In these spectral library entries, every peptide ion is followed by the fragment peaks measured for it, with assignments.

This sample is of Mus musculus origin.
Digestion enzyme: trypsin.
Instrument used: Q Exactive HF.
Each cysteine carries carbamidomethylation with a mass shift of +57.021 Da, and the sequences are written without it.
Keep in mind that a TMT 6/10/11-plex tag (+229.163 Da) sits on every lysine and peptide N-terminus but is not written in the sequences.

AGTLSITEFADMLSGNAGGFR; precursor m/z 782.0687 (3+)
```
x = 102.056; rel = 14; ann = imm E
x = 104.054; rel = 12; ann = imm M
x = 120.081; rel = 91; ann = imm F
x = 158.093; rel = 9; ann = y(1)-17
x = 173.129; rel = 9
x = 175.119; rel = 20; ann = y(1)
x = 197.129; rel = 8
x = 213.088; rel = 8; ann = int. TE-18
x = 219.113; rel = 8; ann = int. FA
x = 230.171; rel = 12; ann = intact tag
x = 231.098; rel = 16; ann = int. TE
x = 284.161; rel = 12
x = 305.161; rel = 9; ann = y(2)-17
x = 334.140; rel = 16; ann = int. FAD
x = 419.205; rel = 10; ann = y(4)-17
x = 428.262; rel = 37
x = 436.231; rel = 11; ann = y(4)
x = 437.266; rel = 10
x = 459.277; rel = 26; ann = b(3)
x = 492.783; rel = 10
x = 507.269; rel = 9; ann = y(5)
x = 544.368; rel = 9; ann = a(4)
x = 572.362; rel = 51; ann = b(4)
x = 631.400; rel = 8; ann = a(5)
x = 641.384; rel = 36; ann = b(5)-18
x = 659.395; rel = 100; ann = b(5)
x = 678.333; rel = 32; ann = y(7)
x = 744.484; rel = 10; ann = a(6)
x = 754.470; rel = 12; ann = b(6)-18
x = 765.366; rel = 63; ann = y(8)
x = 772.479; rel = 34; ann = b(6)
x = 855.516; rel = 24; ann = b(7)-18
x = 873.527; rel = 22; ann = b(7)
x = 878.451; rel = 30; ann = y(9)
x = 984.560; rel = 10; ann = b(8)-18
x = 1002.570; rel = 43; ann = b(8)
x = 1009.492; rel = 18; ann = y(10)
x = 1124.518; rel = 14; ann = y(11)
x = 1195.557; rel = 8; ann = y(12)
x = 1335.706; rel = 10; ann = b(11)
```
Confidence in the match: confident